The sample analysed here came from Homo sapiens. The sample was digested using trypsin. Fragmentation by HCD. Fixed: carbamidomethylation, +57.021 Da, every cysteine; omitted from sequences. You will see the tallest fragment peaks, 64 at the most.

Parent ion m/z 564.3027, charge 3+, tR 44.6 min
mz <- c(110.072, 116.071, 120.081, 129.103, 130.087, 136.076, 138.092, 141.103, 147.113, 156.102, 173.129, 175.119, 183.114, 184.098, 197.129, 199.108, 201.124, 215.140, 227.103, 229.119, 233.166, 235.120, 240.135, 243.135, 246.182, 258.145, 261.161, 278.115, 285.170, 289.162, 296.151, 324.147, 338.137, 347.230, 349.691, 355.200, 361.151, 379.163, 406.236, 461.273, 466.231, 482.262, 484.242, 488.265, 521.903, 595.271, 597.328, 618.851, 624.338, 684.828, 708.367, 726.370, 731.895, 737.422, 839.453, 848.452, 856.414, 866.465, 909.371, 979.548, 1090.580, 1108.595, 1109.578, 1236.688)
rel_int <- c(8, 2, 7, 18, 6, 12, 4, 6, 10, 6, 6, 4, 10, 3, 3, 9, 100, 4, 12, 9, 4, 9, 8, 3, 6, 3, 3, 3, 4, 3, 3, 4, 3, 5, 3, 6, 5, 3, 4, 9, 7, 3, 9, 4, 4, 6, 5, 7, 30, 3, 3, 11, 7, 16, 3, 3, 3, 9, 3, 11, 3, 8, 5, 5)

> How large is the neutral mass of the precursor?
Multiplying (m/z − 1.00728) by 3 gives a neutral mass of 1689.886 Da.

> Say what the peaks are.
[(147.113, "y1"), (246.182, "y2"), (347.230, "y3"), (461.273, "y4"), (624.338, "y5"), (737.422, "y6"), (866.465, "y7"), (979.548, "y8"), (1108.595, "y9"), (1236.688, "y10"), (618.851, "y10 2+"), (731.895, "y12 2+"), (488.265, "y12 3+"), (229.119, "b2"), (129.103, "y1-H2O"), (130.087, "y1-NH3"), (848.452, "y7-H2O"), (1090.580, "y9-H2O"), (201.124, "a2"), (199.108, "int(PE-CO)"), (215.140, "int(EL-CO)"), (227.103, "int(PE)"), (240.135, "int(EK-H2O)"), (243.135, "int(EL)"), (258.145, "int(EK)"), (278.115, "int(YN)"), (355.200, "int(PEK)"), (361.151, "int(YNT-H2O)"), (379.163, "int(YNT)"), (484.242, "int(PEKE)"), (597.328, "int(PEKEL)"), (726.370, "int(PEKELE)"), (136.076, "imm(Y)")]

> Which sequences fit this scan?
DLPEKELEIYNTVK
How sure: high